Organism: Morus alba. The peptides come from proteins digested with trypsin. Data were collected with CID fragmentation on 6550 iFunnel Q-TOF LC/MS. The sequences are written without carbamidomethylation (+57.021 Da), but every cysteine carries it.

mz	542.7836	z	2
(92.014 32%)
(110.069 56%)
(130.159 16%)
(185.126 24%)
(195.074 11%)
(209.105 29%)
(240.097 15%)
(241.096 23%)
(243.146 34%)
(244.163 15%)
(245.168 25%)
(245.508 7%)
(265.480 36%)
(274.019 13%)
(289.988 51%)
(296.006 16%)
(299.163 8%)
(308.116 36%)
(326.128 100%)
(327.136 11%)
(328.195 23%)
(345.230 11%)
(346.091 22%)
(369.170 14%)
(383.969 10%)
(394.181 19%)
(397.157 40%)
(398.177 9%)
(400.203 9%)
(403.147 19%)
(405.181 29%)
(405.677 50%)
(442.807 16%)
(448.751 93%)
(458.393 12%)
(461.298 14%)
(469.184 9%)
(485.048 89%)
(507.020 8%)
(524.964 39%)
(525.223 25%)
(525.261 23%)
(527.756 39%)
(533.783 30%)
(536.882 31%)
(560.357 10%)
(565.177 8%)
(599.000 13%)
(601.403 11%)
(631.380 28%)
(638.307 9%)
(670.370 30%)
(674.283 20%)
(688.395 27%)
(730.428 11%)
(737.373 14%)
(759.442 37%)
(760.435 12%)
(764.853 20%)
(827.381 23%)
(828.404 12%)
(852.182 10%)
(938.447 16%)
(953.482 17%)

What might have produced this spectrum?
MGHAGAIVSGGK - confident, 99%

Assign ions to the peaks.
631.38: y7, 688.40: y8, 759.44: y9, 448.75: y10++, 326.13: b3, 525.22: b6, 638.31: b7, 737.37: b8, 938.45: b11, 243.15: y3-H2O, 308.12: b3-H2O, 533.78: precursor-H2O++, 110.07: imm. H

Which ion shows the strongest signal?
m/z 326.128 = b3; the first 3 residues (MGH), charge 1+.

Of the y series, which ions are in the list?
y7, y8, y9 and y10.

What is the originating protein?
Succinyl-CoA ligase [ADP-forming] subunit alpha-1 (L484_007390, W9QCQ9, Morus notabilis), residues 26 to 37.

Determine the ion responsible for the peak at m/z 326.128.
The ion b3 accounts for m/z 326.128: the first 3 residues (MGH), charge 1+.